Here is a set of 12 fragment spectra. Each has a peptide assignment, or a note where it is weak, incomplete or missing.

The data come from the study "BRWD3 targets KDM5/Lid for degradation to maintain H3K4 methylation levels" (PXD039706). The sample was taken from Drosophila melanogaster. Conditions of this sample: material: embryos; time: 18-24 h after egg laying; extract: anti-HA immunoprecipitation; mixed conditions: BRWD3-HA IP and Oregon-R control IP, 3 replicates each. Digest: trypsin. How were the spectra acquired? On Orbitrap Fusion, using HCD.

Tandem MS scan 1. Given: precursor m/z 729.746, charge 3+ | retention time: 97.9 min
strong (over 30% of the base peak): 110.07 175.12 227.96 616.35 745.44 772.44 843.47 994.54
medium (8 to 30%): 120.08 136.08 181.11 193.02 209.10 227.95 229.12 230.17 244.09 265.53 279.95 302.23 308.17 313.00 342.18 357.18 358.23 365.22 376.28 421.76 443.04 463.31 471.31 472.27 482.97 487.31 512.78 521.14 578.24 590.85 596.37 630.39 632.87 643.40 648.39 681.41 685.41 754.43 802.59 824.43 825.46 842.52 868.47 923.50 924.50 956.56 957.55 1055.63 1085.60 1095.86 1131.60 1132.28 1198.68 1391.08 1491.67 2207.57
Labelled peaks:
| m/z | ion |
|---|---|
| 175.12 | y1 |
| 824.43 | y6 |
| 923.50 | y7 |
| 994.54 | y8 |
| 1131.60 | y9 |
| 358.23 | b1 |
| 471.31 | b2 |
| 685.41 | b4 |
| 772.44 | b5 |
| 843.47 | b6 |
| 956.56 | b7 |
| 1055.63 | b8 |
| 754.43 | b5-H2O |
| 825.46 | b6-H2O |
| 308.17 | int. VHA |
| 110.07 | imm. H |
| 136.08 | imm. Y |
| 230.17 | cleaved tag |
| 924.50 | y7 13C |
What it could be:
1. [TMT6plex]-QLVDSALVHAVMLEYLR selected as M+1 | very high
Explained intensity: 40% | Backbone bonds with an ion: 11 of 16 | Taxon: Drosophila melanogaster

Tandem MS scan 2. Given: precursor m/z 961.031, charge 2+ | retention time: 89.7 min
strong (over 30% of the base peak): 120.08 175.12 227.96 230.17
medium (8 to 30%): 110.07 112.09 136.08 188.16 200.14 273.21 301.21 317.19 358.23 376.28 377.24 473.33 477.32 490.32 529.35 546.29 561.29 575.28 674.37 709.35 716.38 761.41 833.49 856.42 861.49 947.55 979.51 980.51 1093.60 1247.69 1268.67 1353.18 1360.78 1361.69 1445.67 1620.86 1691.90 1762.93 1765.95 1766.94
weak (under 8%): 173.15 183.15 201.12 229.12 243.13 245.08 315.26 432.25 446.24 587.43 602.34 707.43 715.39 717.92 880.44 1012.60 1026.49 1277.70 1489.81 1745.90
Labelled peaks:
| m/z | ion |
|---|---|
| 175.12 | y1 |
| 715.39 | y6 |
| 1012.60 | y9 |
| 301.21 | b1 |
| 432.25 | b2 |
| 561.29 | b3 |
| 674.37 | b4 |
| 761.41 | b5 |
| 979.51 | b7 |
| 273.21 | a1 |
| 112.09 | imm. R-NH3 |
| 120.08 | imm. F |
| 230.17 | cleaved tag |
| 980.51 | b7 13C |
What it could be:
1. [TMT6plex]-AMELSFALINAQNIR selected as M+1 | moderate
2. [TMT6plex]-AMELSFALIN[Deamidated]AQNIR | very low
3. [TMT6plex]-AMELSFALINAQ[Deamidated]NIR | very low
Deamidation and a 13C precursor both add about 1 Da.
Taxon: Drosophila melanogaster

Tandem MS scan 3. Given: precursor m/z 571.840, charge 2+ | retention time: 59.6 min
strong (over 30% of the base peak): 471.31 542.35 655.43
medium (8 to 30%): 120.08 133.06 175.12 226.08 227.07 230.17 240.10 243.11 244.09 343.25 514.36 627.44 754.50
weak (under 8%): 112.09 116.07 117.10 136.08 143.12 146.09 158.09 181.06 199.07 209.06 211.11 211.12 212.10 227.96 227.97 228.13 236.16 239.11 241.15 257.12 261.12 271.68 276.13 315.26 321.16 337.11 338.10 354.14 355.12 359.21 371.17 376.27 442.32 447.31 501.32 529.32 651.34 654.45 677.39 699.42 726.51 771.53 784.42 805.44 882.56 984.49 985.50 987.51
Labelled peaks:
| m/z | ion |
|---|---|
| 133.06 | y1 |
| 261.12 | y2 |
| 343.25 | b1 |
| 471.31 | b2 |
| 542.35 | b3 |
| 655.43 | b4 |
| 754.50 | b5 |
| 882.56 | b6 |
| 243.11 | y2-H2O |
| 244.09 | y2-NH3 |
| 371.17 | y3-H2O |
| 315.26 | a1 |
| 514.36 | a3 |
| 627.44 | a4 |
| 726.51 | a5 |
| 228.13 | int. VQ |
| 257.12 | int. QQ |
| 230.17 | cleaved tag |
What it could be:
1. [TMT6plex]-LQAIVQQN | very high
Explained intensity: 68% | Backbone bonds with an ion: 7 of 7 | Taxon: Drosophila melanogaster

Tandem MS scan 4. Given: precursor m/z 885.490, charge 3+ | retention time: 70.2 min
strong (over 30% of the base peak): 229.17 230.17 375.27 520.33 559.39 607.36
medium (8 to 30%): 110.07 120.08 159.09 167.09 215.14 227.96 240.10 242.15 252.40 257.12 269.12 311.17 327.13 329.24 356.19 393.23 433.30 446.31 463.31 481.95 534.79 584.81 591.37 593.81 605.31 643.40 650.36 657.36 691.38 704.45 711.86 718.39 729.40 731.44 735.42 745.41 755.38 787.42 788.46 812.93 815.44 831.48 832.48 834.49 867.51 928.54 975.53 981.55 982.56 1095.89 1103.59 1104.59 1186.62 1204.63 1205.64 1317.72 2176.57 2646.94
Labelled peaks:
| m/z | ion |
|---|---|
| 463.31 | y2 |
| 520.33 | y3 |
| 607.36 | y4 |
| 735.42 | y5 |
| 834.49 | y6 |
| 981.55 | y7 |
| 329.24 | b1 |
| 643.40 | b4 |
| 831.48 | b6 |
| 975.53 | b8 |
| 1103.59 | b9 |
| 1204.63 | b10 |
| 1317.72 | b11 |
| 718.39 | y5-NH3 |
| 1186.62 | b10-H2O |
| 356.19 | int. QQV |
| 120.08 | imm. F |
| 230.17 | cleaved tag |
| 832.48 | b6 13C |
| 982.56 | y7 13C |
| 1104.59 | b9 13C |
| 1205.64 | b10 13C |
What it could be:
1. [TMT6plex]-VVNTSTSGQTLQQVFVQSGSK[TMT6plex] selected as M+1 | very high
Explained intensity: 34% | Backbone bonds with an ion: 13 of 20 | Taxon: Drosophila melanogaster

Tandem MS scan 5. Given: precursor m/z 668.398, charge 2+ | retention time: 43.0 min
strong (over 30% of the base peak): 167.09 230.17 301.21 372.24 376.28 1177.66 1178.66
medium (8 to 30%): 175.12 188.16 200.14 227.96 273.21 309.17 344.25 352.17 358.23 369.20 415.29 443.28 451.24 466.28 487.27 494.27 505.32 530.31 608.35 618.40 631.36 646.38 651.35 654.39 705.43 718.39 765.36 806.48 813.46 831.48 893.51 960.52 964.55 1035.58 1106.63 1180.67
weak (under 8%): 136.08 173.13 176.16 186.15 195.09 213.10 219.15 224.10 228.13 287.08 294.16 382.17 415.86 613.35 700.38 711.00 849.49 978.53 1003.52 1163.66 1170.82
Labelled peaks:
| m/z | ion |
|---|---|
| 376.28 | y1 |
| 505.32 | y2 |
| 618.40 | y3 |
| 705.43 | y4 |
| 806.48 | y5 |
| 893.51 | y6 |
| 964.55 | y7 |
| 1035.58 | y8 |
| 301.21 | b1 |
| 372.24 | b2 |
| 443.28 | b3 |
| 530.31 | b4 |
| 631.36 | b5 |
| 718.39 | b6 |
| 831.48 | b7 |
| 960.52 | b8 |
| 613.35 | b5-H2O |
| 700.38 | b6-H2O |
| 813.46 | b7-H2O |
| 273.21 | a1 |
| 344.25 | a2 |
| 415.29 | a3 |
| 230.17 | cleaved tag |
What it could be:
1. [TMT6plex]-AAASTSLEK[TMT6plex] | very high
Explained intensity: 51% | Backbone bonds with an ion: 8 of 8

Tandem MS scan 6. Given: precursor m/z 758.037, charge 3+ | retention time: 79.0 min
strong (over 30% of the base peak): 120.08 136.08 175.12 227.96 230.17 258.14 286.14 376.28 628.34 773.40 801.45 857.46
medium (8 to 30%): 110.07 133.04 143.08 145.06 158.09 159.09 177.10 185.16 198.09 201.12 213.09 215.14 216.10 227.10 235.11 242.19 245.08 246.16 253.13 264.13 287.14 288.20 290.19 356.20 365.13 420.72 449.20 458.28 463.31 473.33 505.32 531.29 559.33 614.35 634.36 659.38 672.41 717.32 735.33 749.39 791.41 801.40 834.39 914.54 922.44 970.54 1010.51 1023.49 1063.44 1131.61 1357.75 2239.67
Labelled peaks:
| m/z | ion |
|---|---|
| 376.28 | y1 |
| 505.32 | y2 |
| 634.36 | y3 |
| 749.39 | y4 |
| 458.28 | b2 |
| 559.33 | b3 |
| 672.41 | b4 |
| 801.45 | b5 |
| 914.54 | b6 |
| 365.13 | int. C[Carbamidomethyl]GF |
| 120.08 | imm. F |
| 133.04 | imm. C(cam) |
| 230.17 | cleaved tag |
What it could be:
1. [TMT6plex]-LDTIELC[Carbamidomethyl]GFDEDEEK[TMT6plex] selected as M+1 | high
Explained intensity: 30% | Backbone bonds with an ion: 9 of 14 | Taxon: Drosophila melanogaster

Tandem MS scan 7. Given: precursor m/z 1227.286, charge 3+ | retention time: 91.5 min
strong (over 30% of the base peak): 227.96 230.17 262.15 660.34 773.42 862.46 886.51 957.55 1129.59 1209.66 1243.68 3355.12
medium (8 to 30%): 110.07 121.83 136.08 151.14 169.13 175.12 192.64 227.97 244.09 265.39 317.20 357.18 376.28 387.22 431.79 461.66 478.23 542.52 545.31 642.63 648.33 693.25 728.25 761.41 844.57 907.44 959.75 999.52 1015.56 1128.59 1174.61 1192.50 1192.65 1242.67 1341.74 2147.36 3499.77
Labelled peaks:
| m/z | ion |
|---|---|
| 175.12 | y1 |
| 262.15 | y2 |
| 478.23 | y4 |
| 648.33 | y6 |
| 761.41 | y7 |
| 862.46 | y8 |
| 999.52 | y9 |
| 1209.66 | y11 |
| 317.20 | b1 |
| 545.31 | b3 |
| 660.34 | b4 |
| 773.42 | b5 |
| 886.51 | b6 |
| 957.55 | b7 |
| 1129.59 | b9 |
| 1242.67 | b10 |
| 1341.74 | b11 |
| 244.09 | int. AGD |
| 357.18 | int. LAGD |
| 110.07 | imm. H |
| 230.17 | cleaved tag |
| 1243.68 | b10 13C |
What it could be:
1. [TMT6plex]-SLDDLLAGDIVPVPTDC[Carbamidomethyl]DSQEPLHTLGLSESR selected as M+1 | very high
Explained intensity: 63% | Backbone bonds with an ion: 17 of 31 | Taxon: Drosophila melanogaster

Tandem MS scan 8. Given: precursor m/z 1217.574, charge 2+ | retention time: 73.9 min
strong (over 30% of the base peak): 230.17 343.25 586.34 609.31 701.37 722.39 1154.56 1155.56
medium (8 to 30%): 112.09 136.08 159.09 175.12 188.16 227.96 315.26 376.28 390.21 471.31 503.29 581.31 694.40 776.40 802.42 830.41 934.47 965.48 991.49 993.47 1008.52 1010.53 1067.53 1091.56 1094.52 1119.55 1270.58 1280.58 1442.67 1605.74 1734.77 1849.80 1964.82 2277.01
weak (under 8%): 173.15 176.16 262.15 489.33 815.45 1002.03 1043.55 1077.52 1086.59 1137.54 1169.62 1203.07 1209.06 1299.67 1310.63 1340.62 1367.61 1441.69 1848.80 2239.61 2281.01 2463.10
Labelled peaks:
| m/z | ion |
|---|---|
| 175.12 | y1 |
| 262.15 | y2 |
| 390.21 | y3 |
| 503.29 | y4 |
| 776.40 | y6 |
| 1067.53 | y8 |
| 1154.56 | y9 |
| 1340.62 | y11 |
| 1848.80 | y15 |
| 343.25 | b1 |
| 471.31 | b2 |
| 586.34 | b3 |
| 701.37 | b4 |
| 830.41 | b5 |
| 993.47 | b6 |
| 1094.52 | b7 |
| 1280.58 | b9 |
| 1367.61 | b10 |
| 1137.54 | y9-NH3 |
| 315.26 | a1 |
| 802.42 | a5 |
| 965.48 | a6 |
| 1209.06 | precursor-NH3++ |
| 112.09 | imm. R-NH3 |
| 136.08 | imm. Y |
| 159.09 | imm. W |
| 230.17 | cleaved tag |
| 1155.56 | y9 13C |
| 1849.80 | y15 13C |
What it could be:
1. [TMT6plex]-LQDDEYTADSYQSWLQSR | very high
Explained intensity: 59% | Backbone bonds with an ion: 14 of 17 | Taxon: Drosophila melanogaster

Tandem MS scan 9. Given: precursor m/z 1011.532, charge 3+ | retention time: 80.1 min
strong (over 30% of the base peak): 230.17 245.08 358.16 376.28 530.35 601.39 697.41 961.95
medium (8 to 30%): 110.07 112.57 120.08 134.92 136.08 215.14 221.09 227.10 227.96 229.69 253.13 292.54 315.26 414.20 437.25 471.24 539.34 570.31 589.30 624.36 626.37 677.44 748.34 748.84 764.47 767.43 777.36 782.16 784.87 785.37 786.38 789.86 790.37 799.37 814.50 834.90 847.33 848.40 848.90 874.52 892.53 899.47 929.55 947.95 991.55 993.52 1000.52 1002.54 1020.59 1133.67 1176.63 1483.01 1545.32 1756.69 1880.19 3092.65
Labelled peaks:
| m/z | ion |
|---|---|
| 376.28 | y1 |
| 677.44 | y4 |
| 764.47 | y5 |
| 892.53 | y6 |
| 1020.59 | y7 |
| 1133.67 | y8 |
| 245.08 | b2 |
| 358.16 | b3 |
| 471.24 | b4 |
| 570.31 | b5 |
| 874.52 | y6-H2O |
| 230.17 | cleaved tag |
What it could be:
1. DELIVEGNDIESVSGSAALIQQSTTVK[TMT6plex] | high
Explained intensity: 30% | Backbone bonds with an ion: 10 of 26 | Taxon: Drosophila melanogaster

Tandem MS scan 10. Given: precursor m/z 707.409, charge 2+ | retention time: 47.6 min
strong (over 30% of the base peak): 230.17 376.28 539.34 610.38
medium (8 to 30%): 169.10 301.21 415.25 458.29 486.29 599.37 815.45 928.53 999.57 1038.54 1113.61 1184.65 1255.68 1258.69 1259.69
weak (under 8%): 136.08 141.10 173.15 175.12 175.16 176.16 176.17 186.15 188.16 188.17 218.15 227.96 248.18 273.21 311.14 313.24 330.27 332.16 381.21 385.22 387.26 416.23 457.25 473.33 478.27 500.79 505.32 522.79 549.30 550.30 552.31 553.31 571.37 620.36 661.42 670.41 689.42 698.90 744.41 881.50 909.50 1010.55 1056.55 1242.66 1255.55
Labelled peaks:
| m/z | ion |
|---|---|
| 376.28 | y1 |
| 505.32 | y2 |
| 744.41 | y5 |
| 815.45 | y6 |
| 928.53 | y7 |
| 999.57 | y8 |
| 1113.61 | y9 |
| 301.21 | b1 |
| 415.25 | b2 |
| 486.29 | b3 |
| 599.37 | b4 |
| 670.41 | b5 |
| 909.50 | b8 |
| 1038.54 | b9 |
| 273.21 | a1 |
| 387.26 | a2 |
| 458.29 | a3 |
| 571.37 | a4 |
| 881.50 | a8 |
| 1010.55 | a9 |
| 698.90 | precursor-NH3++ |
| 311.14 | int. AN[Ammonia-loss]AA |
| 230.17 | cleaved tag |
What it could be:
1. [TMT6plex]-ANAIAN[Ammonia-loss]AAEK[TMT6plex] | moderate

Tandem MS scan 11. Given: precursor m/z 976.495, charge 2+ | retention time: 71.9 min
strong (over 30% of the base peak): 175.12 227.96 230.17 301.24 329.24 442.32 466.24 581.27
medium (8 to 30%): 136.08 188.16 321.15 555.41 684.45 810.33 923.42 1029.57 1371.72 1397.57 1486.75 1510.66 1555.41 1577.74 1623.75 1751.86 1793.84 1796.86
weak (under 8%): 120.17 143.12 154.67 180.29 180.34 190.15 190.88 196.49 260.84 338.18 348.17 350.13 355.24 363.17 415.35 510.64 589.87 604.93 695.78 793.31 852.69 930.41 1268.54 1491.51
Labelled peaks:
| m/z | ion |
|---|---|
| 175.12 | y1 |
| 338.18 | y2 |
| 466.24 | y3 |
| 581.27 | y4 |
| 810.33 | y6 |
| 923.42 | y7 |
| 1268.54 | y10 |
| 1397.57 | y11 |
| 1510.66 | y12 |
| 1623.75 | y13 |
| 329.24 | b1 |
| 442.32 | b2 |
| 555.41 | b3 |
| 684.45 | b4 |
| 1029.57 | b7 |
| 1371.72 | b10 |
| 1486.75 | b11 |
| 321.15 | y2-NH3 |
| 793.31 | y6-NH3 |
| 301.24 | a1 |
| 136.08 | imm. Y |
| 230.17 | cleaved tag |
What it could be:
1. [TMT6plex]-VLIES[Formyl]TELNDDQYR | low
2. [TMT6plex]-VLIEST[Formyl]ELNDDQYR | low
Too few site-determining ions to place the modification firmly.
Taxon: Drosophila melanogaster

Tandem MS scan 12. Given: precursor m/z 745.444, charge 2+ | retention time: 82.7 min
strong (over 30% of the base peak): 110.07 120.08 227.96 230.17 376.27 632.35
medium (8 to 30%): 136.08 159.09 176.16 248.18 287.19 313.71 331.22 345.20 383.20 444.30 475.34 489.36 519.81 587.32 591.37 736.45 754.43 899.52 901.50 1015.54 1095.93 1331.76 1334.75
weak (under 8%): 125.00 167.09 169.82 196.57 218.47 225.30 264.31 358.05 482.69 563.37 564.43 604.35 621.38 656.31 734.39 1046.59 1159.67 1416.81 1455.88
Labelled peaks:
| m/z | ion |
|---|---|
| 376.27 | y1 |
| 475.34 | y2 |
| 736.45 | y4 |
| 899.52 | y5 |
| 1046.59 | y6 |
| 1159.67 | y7 |
| 331.22 | b1 |
| 444.30 | b2 |
| 591.37 | b3 |
| 754.43 | b4 |
| 901.50 | b5 |
| 1015.54 | b6 |
| 563.37 | a3 |
| 120.08 | imm. F |
| 136.08 | imm. Y |
| 230.17 | cleaved tag |
What it could be:
1. [TMT6plex]-TLFYFNVK[TMT6plex] | very high
Explained intensity: 51% | Backbone bonds with an ion: 7 of 7 | Taxon: Drosophila melanogaster